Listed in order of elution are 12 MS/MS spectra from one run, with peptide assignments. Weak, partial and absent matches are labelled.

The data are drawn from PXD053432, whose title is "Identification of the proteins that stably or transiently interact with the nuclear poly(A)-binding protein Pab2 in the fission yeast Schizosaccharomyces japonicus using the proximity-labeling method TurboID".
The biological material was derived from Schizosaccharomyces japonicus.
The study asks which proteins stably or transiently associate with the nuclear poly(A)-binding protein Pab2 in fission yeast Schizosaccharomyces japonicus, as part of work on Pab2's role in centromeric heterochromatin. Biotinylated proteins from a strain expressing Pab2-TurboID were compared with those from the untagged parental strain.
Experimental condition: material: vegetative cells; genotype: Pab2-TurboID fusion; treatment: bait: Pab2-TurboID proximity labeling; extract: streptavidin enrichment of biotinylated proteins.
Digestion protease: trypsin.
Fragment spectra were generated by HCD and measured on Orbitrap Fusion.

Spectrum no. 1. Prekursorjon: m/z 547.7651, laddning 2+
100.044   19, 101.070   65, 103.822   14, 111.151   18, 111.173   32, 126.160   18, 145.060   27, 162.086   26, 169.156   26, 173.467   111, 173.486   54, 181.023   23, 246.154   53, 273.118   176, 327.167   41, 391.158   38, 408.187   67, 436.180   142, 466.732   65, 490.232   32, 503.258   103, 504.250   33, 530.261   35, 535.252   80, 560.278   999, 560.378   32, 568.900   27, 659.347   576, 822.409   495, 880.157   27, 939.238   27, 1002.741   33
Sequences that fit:
- GAFDISNQSR | 35%
Labelled peaks:
b4 391.16
b5 +I 504.25
a2 101.07

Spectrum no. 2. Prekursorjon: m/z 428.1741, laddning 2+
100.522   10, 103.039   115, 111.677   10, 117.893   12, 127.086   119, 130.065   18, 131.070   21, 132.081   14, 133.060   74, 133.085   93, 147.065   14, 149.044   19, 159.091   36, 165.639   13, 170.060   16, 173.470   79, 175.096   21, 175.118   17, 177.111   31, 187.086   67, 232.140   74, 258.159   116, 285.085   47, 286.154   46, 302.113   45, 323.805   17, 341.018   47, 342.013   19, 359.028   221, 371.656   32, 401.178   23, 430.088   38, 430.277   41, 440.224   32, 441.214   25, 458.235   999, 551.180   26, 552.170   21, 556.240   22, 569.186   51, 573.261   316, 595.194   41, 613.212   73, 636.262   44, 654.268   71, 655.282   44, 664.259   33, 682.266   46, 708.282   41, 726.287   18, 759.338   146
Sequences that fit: unknown

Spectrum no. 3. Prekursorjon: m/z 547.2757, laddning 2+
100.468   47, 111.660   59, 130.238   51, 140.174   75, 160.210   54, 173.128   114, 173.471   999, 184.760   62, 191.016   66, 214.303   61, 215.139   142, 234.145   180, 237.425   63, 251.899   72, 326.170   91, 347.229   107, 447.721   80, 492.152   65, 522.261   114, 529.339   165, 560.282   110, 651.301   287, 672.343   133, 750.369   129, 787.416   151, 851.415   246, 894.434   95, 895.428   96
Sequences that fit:
- EITVEEVM[Oxidation]K | 95%
Labelled peaks:
y4 522.26
y5 +E 651.30
y6 +V 750.37
y7 +T 851.42
y7-CH4SO 787.42
b3-H2O 326.17
a2 215.14

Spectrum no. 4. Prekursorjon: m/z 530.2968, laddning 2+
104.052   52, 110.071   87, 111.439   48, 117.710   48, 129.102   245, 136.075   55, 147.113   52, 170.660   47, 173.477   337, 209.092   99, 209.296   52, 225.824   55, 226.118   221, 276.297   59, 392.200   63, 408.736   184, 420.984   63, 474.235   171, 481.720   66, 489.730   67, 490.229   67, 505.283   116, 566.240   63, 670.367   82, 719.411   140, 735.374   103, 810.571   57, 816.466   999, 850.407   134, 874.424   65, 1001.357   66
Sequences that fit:
- DKPTLINMK | 95%
Labelled peaks:
y1 +K 147.11
y3 +NM 392.20
y4 +I 505.28
y6 +TL 719.41
y7 +P 816.47
y7^2 408.74
y1-H2O 129.10
b2-H2O 226.12
immonium M 104.05

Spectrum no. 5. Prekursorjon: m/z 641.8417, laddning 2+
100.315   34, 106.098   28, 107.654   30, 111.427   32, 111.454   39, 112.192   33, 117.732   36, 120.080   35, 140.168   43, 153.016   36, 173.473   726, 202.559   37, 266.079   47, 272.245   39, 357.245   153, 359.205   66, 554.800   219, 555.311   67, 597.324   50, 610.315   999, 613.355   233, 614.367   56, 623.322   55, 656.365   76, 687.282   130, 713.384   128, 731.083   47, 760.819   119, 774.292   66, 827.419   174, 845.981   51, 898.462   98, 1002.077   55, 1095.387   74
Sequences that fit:
- SSPLANGPSLPSR | 90%
Labelled peaks:
y6 656.37
y7 +G 713.38
y8 +N 827.42
y9 +A 898.46
y11^2 +PL 554.80

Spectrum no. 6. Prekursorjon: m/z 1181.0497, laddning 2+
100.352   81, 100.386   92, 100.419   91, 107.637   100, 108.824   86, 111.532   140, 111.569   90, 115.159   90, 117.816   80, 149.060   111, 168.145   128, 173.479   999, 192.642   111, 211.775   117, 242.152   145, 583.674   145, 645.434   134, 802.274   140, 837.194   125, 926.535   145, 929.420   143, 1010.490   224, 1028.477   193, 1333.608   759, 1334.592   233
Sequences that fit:
- IQVNETDEVPQETSADESELK | 60%
Labelled peaks:
y12 1333.61
b2 +IQ 242.15
b8 929.42
b9 +V 1028.48
b9-H2O 1010.49

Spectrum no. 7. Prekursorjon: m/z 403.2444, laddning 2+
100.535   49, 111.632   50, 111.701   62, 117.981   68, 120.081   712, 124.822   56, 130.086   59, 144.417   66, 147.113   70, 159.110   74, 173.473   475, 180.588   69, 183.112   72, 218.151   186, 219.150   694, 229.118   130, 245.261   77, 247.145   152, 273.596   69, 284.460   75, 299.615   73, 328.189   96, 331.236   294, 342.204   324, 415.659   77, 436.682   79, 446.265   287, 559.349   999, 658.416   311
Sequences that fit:
- FVIDLAK | 98%
Labelled peaks:
y1 +K 147.11
y2 +A 218.15
y3 +L 331.24
y4 +D 446.27
y5 +I 559.35
y6 +V 658.42
b2 +FV 247.15
y1-NH3 130.09
a2 219.15
internal ID 229.12
internal VID 328.19
internal IDL 342.20
immonium F 120.08

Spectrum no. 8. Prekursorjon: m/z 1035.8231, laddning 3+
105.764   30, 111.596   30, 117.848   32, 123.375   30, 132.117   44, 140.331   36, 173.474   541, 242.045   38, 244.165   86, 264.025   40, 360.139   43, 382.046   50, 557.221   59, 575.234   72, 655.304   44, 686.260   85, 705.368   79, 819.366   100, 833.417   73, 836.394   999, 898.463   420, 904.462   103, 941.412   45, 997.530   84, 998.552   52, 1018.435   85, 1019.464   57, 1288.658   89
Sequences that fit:
- [Acetyl]-SETNTESQVSQQEEVVYQVPNENTVPK | 90%
Labelled peaks:
y2 +PK 244.17
y8 898.46
y9 +V 997.53
y11 +YQ 1288.66
b3 +[Acetyl]-SET 360.14
b5 +NT 575.23
b9 1018.44
b5-H2O 557.22
b6-H2O 686.26
internal PNENTV 655.30

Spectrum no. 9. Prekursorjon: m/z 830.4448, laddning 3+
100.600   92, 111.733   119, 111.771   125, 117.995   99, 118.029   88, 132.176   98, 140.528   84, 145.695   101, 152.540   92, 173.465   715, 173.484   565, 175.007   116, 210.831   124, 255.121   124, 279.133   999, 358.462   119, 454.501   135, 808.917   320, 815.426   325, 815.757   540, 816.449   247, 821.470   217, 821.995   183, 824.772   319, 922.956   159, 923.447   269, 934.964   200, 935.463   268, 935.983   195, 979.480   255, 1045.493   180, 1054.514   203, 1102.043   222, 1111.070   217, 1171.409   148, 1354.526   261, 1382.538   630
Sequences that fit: no peptide assigned

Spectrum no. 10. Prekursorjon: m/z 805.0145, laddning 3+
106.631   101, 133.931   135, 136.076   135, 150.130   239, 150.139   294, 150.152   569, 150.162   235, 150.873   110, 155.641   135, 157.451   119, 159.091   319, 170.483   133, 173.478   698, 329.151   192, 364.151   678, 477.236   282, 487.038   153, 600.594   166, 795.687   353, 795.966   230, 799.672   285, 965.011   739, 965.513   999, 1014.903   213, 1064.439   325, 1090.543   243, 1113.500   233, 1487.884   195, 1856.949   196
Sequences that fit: no reliable match

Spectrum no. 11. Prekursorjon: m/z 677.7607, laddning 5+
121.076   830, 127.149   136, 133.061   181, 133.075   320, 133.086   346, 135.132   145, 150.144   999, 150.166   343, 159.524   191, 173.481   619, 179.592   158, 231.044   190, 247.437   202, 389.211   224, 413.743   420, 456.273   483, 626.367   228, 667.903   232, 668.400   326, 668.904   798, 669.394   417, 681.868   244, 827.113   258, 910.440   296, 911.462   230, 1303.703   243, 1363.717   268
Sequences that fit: none found

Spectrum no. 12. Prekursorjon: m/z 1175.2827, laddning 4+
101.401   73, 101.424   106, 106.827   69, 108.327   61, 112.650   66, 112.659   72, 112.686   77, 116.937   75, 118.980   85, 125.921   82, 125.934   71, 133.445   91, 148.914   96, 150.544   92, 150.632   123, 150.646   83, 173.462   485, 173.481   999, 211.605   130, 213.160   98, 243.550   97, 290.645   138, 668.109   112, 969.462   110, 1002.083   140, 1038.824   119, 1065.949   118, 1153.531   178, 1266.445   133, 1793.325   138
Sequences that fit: not identified